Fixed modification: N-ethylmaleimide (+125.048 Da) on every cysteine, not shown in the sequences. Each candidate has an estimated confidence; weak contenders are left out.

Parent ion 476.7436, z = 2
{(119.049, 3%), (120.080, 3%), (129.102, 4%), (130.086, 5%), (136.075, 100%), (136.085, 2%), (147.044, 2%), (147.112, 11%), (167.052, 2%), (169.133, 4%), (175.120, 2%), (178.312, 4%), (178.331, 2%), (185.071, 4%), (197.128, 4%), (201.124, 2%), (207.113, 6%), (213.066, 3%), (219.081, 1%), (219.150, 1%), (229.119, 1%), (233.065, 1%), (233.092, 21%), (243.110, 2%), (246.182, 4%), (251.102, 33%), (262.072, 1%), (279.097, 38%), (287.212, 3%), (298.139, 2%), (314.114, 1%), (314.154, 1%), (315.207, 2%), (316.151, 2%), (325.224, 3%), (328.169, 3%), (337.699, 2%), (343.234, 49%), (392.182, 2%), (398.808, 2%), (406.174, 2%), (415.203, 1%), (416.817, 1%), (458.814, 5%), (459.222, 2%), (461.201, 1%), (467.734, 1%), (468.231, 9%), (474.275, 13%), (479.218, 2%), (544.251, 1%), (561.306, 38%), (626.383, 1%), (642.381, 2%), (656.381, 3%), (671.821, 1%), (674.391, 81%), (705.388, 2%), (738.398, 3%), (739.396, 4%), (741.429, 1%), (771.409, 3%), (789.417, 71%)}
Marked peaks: 147.112 y(1); 246.182 y(2); 343.234 y(3); 474.275 y(4); 561.306 y(5); 674.391 y(6); 337.699 y(6)++; 789.417 y(7); 279.097 b(2); 392.182 b(3); 479.218 b(4); 129.102 y(1)-H2O; 130.086 y(1)-NH3; 325.224 y(3)-H2O; 656.381 y(6)-H2O; 771.409 y(7)-H2O; 461.201 b(4)-H2O; 251.102 a(2); 468.231 parent-NH3++; 169.133 internal PV-CO; 197.128 internal PV; 201.124 internal LS; 219.081 internal SM; 229.119 internal DL; 298.139 internal DLS-H2O; 316.151 internal DLS; 328.169 internal MPV; 415.203 internal SMPV; 136.075 Y immonium
Peptide call: YDLSMPVK, 99%
Error: -1.0 ppm
Cleavages seen: 7 of 7
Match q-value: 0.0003
Precursor neutral mass: 951.473 Da
Order taken from the database: none

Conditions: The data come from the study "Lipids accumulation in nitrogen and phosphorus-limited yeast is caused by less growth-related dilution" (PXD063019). The study's record names Yarrowia lipolytica and Rhodotorula toruloides. Proteins were cut into peptides with trypsin. The data were collected using HCD fragmentation.